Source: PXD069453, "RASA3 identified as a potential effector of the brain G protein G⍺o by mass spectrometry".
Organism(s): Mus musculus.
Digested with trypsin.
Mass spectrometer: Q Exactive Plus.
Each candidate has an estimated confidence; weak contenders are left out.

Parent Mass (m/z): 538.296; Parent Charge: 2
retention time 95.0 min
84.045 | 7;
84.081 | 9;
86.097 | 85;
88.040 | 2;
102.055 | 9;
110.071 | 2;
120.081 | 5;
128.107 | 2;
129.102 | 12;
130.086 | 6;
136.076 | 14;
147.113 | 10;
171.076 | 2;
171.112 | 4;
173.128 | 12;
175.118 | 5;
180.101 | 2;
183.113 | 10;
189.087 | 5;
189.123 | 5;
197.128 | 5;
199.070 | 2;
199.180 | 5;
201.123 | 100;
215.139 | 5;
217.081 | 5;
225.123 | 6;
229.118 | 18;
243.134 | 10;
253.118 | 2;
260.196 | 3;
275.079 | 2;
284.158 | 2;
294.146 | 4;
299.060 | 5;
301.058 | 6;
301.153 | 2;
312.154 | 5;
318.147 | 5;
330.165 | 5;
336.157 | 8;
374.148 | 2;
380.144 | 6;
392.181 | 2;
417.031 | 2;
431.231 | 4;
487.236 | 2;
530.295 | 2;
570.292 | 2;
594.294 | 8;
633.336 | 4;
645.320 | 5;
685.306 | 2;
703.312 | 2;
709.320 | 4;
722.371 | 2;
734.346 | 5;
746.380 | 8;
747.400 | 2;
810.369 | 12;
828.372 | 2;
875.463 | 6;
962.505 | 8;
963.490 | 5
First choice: LSELC(cam)NVLK - 0.99
Theoretical neutral mass: 1074.5743 Da | Backbone bonds with an ion: 5 of 8
Annotation: 147.113 y1 +K, 260.196 y2 +L, 633.336 y5 +C(cam)NV, 875.463 y7 +EL, 201.123 b2 +LS, 330.165 b3 +E, 129.102 y1-H2O, 130.086 y1-NH3, 183.113 b2-H2O, 312.154 b3-H2O, 173.128 a2, 189.087 int. SE-CO, 199.070 int. SE-H2O, 215.139 int. EL-CO, 217.081 int. SE, 225.123 int. EL-H2O, 243.134 int. EL, 275.079 int. C(cam)N, 374.148 int. C(cam)NV, 84.045 imm E-H2O, 84.081 imm K-NH3, 86.097 imm L/I, 102.055 imm E